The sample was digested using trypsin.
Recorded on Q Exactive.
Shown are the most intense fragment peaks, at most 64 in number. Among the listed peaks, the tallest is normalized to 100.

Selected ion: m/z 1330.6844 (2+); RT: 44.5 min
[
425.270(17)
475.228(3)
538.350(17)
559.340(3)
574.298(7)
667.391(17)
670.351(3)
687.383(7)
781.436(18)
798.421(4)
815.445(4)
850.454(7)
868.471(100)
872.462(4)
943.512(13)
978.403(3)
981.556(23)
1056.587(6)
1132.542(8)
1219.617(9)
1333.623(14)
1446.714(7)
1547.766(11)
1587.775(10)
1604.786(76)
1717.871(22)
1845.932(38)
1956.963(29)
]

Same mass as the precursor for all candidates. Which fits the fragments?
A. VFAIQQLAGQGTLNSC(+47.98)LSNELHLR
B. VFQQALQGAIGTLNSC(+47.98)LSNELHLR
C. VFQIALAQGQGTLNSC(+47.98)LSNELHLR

Choice B, VFQQALQGAIGTLNSC(+47.98)LSNELHLR. Compare the matched b and y ions: 13 for A, 19 for B and 12 for C.

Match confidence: high
Fragment annotation:
425.270 y3
538.350 y4
574.298 b5
667.391 y5
670.351 b6-NH3
687.383 b6
781.436 y6
798.421 b7-NH3
815.445 b7
850.454 y7-H2O
868.471 y7
872.462 b8
943.512 b9
981.556 y8
1056.587 b10
1132.542 y9
1333.623 y11
1446.714 y12
1547.766 y13
1587.775 y14-NH3
1604.786 y14
1717.871 y15
1845.932 y17
1956.963 y18-NH3